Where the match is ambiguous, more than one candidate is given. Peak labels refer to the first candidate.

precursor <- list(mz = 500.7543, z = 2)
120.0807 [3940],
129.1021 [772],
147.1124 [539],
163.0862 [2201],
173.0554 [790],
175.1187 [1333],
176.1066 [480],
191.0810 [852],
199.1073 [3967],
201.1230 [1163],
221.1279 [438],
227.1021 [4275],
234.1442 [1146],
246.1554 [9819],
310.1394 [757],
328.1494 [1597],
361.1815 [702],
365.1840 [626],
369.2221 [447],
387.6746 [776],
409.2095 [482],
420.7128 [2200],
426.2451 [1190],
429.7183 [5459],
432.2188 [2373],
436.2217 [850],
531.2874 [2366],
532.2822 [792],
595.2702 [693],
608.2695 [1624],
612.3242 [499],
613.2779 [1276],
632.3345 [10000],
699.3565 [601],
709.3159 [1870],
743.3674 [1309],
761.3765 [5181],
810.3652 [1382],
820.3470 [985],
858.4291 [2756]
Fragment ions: 175.1187 [y1 +R], 246.1554 [y2 +A], 361.1815 [y3 +D], 432.2188 [y4 +A], 531.2874 [y5 +V], 632.3345 [y6 +T], 761.3765 [y7 +E], 858.4291 [y8 +P], 429.7183 [y8^2], 743.3674 [y7-18], 420.7128 [y8-18^2], 199.1073 [int(PE-28)], 201.1230 [int(TV)], 227.1021 [int(PE)], 310.1394 [int(PET-18)], 328.1494 [int(PET)], 613.2779 [int(PETVAD)]
Shortlist:
- [Carbamyl]-VPETVADAR | very strong
Molecular formula: C41H69N13O16 | Theoretical neutral mass: 999.4985 Da | Error: -4.5 ppm | Share of listed intensity explained: 70% | From protein: Adrenodoxin, mitochondrial (FDX1, P10109) | Location: 167-175 | Organism: Homo sapiens | Order not fixed by the main ion series: none

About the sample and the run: The sample was taken from Homo sapiens. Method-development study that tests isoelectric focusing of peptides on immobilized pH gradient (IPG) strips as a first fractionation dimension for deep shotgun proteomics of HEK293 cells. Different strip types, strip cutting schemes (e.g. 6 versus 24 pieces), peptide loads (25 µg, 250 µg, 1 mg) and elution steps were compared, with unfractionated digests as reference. Experimental condition: run type: fraction series; strain: HEK293; material: cells; dose: 250 µg peptide; fraction: 01. Digestion of the proteins employed trypsin. Fragmentation by HCD.